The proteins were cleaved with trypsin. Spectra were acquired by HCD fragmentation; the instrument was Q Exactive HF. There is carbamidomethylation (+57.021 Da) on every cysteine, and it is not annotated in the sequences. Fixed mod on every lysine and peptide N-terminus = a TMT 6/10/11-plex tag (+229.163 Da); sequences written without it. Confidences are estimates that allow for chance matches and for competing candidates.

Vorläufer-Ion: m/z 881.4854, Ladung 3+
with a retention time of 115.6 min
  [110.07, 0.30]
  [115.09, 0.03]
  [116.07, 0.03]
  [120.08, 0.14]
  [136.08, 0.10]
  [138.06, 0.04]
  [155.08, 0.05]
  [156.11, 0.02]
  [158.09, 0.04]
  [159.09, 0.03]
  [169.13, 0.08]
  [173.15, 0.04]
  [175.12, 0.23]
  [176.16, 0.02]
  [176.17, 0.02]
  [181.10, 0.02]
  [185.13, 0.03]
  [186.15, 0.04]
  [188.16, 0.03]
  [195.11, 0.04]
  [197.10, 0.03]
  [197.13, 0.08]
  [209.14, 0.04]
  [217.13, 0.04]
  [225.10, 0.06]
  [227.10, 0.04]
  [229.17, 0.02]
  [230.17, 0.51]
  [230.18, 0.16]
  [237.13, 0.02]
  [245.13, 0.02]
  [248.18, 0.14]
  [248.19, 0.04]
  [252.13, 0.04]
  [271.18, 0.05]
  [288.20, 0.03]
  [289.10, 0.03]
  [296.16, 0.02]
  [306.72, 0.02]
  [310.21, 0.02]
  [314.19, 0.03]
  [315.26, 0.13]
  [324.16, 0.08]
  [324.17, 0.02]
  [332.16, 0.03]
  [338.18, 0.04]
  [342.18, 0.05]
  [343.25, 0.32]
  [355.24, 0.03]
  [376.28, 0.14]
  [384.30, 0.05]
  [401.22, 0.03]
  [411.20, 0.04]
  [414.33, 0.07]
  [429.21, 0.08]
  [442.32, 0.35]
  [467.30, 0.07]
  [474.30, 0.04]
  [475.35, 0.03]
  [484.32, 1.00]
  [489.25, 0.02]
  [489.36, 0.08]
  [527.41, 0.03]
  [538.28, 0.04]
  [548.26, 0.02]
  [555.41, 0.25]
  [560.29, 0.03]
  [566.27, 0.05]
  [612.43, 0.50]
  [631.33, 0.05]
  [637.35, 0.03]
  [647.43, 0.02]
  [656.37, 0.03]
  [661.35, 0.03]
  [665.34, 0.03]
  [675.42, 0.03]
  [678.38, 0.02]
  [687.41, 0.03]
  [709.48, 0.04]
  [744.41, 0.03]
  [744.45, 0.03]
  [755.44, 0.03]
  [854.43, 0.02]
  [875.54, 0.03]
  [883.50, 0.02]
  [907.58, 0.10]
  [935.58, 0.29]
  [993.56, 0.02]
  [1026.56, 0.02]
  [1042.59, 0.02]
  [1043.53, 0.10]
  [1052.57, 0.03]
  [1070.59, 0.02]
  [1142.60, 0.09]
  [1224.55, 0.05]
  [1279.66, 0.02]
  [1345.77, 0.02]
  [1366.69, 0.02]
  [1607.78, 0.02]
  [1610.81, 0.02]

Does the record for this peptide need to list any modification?
None.

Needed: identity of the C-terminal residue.
Arginine, symbol R.

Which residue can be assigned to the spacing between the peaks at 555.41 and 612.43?
Gap: 57.02 | Match: glycine (G) | Residue mass: 57.02

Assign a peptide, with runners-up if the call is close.
  LVLGPPEPPFSHVCQVGDPVLR	secure, 99%

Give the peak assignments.
110.07 = Imm-H, 120.08 = Imm-F, 155.08 = int. GP, 158.09 = y1-NH3, 169.13 = int. PV-CO, 175.12 = y1, 195.11 = int. PP, 197.10 = int. SH-CO, 197.13 = int. PV, 209.14 = int. HV-CO, 217.13 = int. PF-CO, 225.10 = int. SH, 227.10 = int. PE, 230.17 = whole tag, 237.13 = int. HV, 245.13 = int. PF, 252.13 = int. GPP, 271.18 = y2-NH3, 288.20 = y2, 289.10 = int. CQ, 310.21 = int. PVL, 315.26 = a1, 324.16 = int. PPE, 324.17 = int. SHV, 332.16 = int. PFS, 342.18 = int. PPF, 343.25 = b1, 414.33 = a2, 429.21 = int. PPFS, 442.32 = b2, 467.30 = y4-NH3, 484.32 = y4, 527.41 = a3, 555.41 = b3, 566.27 = int. PPFSH, 612.43 = b4, 631.33 = y11-H2O^2, 656.37 = y6, 665.34 = int. PPFSHV, 709.48 = b5, 755.44 = y7, 854.43 = y15^2, 883.50 = y8, 907.58 = a7, 935.58 = b7, 1043.53 = y9, 1142.60 = y10, 1279.66 = y11, 1345.77 = b11-H2O, 1366.69 = y12, 1610.81 = y14